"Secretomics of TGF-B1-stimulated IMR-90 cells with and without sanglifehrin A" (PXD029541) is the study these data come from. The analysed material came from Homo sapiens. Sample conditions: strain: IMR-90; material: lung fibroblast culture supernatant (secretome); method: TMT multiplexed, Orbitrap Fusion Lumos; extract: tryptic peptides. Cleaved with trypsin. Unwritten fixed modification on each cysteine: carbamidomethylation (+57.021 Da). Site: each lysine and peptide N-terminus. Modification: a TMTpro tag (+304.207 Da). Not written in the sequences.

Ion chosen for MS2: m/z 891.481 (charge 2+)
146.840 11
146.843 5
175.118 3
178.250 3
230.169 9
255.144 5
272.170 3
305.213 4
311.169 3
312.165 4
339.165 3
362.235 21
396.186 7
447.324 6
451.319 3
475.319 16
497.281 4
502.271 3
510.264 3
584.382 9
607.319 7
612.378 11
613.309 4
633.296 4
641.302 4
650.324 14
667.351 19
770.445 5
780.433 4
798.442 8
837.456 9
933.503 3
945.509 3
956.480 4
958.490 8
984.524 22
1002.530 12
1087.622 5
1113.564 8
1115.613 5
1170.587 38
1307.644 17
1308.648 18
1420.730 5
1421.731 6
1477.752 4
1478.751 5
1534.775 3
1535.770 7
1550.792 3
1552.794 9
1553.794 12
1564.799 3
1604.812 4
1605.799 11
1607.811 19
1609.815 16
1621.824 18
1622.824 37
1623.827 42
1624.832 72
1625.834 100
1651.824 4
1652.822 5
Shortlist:
1. GLHGEFGLP[Oxidation]GPAGPR: 0.75
Assignments: 175.118 y1, 255.144 y2-17, 272.170 y2, 305.213 intact tag, 312.165 y3-17, 339.165 P[Oxidation]GPA internal, 362.235 b1, 396.186 P[Oxidation]GPAG internal, 447.324 a2, 475.319 b2, 497.281 y5, 584.382 a3, 612.378 b3, 650.324 y7-17, 667.351 y7, 770.445 a5, 780.433 y8, 798.442 b5, 837.456 y9, 945.509 b6, 984.524 y10, 1002.530 b7, 1087.622 a8, 1113.564 y11, 1115.613 b8, 1170.587 y12, 1307.644 y13, 1308.648 y13 isotope, 1420.730 y14, 1421.731 y14 isotope